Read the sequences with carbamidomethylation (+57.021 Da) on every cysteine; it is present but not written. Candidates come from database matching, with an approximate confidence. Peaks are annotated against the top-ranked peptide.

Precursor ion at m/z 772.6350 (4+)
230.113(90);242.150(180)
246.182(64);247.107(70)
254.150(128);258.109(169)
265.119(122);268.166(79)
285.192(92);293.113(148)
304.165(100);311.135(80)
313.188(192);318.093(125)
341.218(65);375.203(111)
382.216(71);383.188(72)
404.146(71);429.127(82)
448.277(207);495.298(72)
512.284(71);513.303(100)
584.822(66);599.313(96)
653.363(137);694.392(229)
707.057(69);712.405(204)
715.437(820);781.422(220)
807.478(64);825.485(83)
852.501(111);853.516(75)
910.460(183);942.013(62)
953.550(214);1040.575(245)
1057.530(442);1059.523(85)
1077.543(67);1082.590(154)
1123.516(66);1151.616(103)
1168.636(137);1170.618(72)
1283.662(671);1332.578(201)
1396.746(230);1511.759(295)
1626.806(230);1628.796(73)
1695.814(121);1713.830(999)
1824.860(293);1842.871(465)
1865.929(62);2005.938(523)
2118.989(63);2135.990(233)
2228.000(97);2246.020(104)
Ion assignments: 246.182 y2 +VK | 448.277 y4 +TT | 715.437 y7 +PAV | 852.501 y8 +H | 1040.575 y10 +ST | 1168.636 y11 +Q | 584.822 y11^2 | 1283.662 y12 +D | 1396.746 y13 +I | 1626.806 y15 +DD | 1713.830 y16 +S | 1842.871 y17 +E | 2005.938 y18 +Y | 313.188 b4 | 512.284 b6 +QA | 599.313 b7 +S | 712.405 b8 +L | 825.485 b9 +I | 953.550 b10 +Q | 1082.590 b11 +E | 1151.616 y11-NH3 | 1695.814 y16-H2O | 1824.860 y17-H2O | 2246.020 y20-NH3 | 1123.516 y20-NH3^2 | 694.392 b8-H2O | 807.478 b9-H2O | 285.192 a4 | 230.113 int. QE-CO | 242.150 int. LQ | 258.109 int. QE | 265.119 int. EY-CO | 268.166 int. PAV | 293.113 int. EY | 318.093 int. SDD
Candidate: GAALQASLIQEYESDDIDQSTHPAVTTVK (0.98)
Mods: none
Theoretical neutral mass: 3086.5044 Da
Error: +2.1 ppm
Share of listed intensity explained: 69%
Cleavages seen: 18 of 28
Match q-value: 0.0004
Measured neutral mass: 3086.511 Da

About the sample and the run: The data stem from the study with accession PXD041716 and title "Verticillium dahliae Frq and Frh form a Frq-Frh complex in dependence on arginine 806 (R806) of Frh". Taxonomy: Verticillium dahliae JR2. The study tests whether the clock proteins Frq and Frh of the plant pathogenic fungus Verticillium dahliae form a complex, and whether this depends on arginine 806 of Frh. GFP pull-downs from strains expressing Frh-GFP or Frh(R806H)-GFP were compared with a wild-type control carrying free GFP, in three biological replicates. Digest: trypsin. The mass spectrometer was Q Exactive HF. Fragment peaks have been charge-reduced to 1+ wherever their charge could be determined.